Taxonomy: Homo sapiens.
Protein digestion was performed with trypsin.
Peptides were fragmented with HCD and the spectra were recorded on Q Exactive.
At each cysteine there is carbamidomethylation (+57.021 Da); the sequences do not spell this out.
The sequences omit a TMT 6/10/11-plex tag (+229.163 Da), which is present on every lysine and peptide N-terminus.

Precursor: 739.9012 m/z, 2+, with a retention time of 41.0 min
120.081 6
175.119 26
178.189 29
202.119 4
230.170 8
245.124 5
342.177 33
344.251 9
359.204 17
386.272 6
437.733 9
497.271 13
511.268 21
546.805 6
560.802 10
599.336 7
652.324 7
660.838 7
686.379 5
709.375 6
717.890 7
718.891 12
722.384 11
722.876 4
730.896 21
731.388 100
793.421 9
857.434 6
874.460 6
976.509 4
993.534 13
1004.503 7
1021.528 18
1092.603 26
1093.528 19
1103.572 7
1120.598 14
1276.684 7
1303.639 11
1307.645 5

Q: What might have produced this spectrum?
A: RGNETSFVPSR
Estimated probability: 99%

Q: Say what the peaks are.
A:
mz,ion
175.119,y1 +R
359.204,y3 +PS
793.421,y7
1093.528,y10 +GNE
386.272,b1 +R
686.379,b4 +GNE
874.460,b6 +TS
437.733,b6++
1021.528,b7 +F
511.268,b7++
1120.598,b8 +V
560.802,b8++
245.124,y2-NH3
342.177,y3-NH3
857.434,b6-NH3
1004.503,b7-NH3
1103.572,b8-NH3
993.534,a7
1092.603,a8
730.896,parent-H2O++
731.388,parent-NH3++
120.081,imm. F
230.170,intact tag

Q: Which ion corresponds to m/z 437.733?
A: m/z 437.733, ion b6++, the first 6 residues (RGNETS), charge 2+.